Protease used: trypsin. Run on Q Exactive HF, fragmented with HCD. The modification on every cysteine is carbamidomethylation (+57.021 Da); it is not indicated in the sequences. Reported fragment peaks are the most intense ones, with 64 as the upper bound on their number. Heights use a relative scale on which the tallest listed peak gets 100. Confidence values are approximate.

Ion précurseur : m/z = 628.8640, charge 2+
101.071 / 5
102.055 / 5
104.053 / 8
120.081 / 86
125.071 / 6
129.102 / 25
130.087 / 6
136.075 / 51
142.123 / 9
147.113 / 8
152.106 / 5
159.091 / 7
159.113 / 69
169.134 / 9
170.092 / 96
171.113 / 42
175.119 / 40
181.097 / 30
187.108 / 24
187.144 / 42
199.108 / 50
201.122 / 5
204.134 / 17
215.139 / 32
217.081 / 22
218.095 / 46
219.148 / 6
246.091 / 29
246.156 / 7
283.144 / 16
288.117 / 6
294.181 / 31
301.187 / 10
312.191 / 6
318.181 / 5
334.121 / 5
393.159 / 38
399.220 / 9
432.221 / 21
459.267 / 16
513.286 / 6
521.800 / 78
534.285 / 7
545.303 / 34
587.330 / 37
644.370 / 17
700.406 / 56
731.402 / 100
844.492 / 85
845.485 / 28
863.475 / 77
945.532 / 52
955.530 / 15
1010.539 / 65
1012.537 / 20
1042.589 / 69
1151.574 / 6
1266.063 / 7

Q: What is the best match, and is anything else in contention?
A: LTPTLSVLQER
P(correct): 0.99

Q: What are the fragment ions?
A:
731.402,y6
844.492,y7
521.800,y9^2
1042.589,y9
945.532,y8
187.144,a2
175.119,y1
545.303,y4
215.139,b2
294.181,b3-18
432.221,y3
644.370,y5
399.220,internal-PTLS
312.191,b3
513.286,y9-17^2
102.055,immonium E
101.071,immonium Q
Looks chimeric with: NMFYLQNVAR (2+, m/z 628.32): b2 246.091, y2 246.156, b3 393.159, y4 459.267, y5 587.330, y6 700.406, y7 863.475, y8 1010.539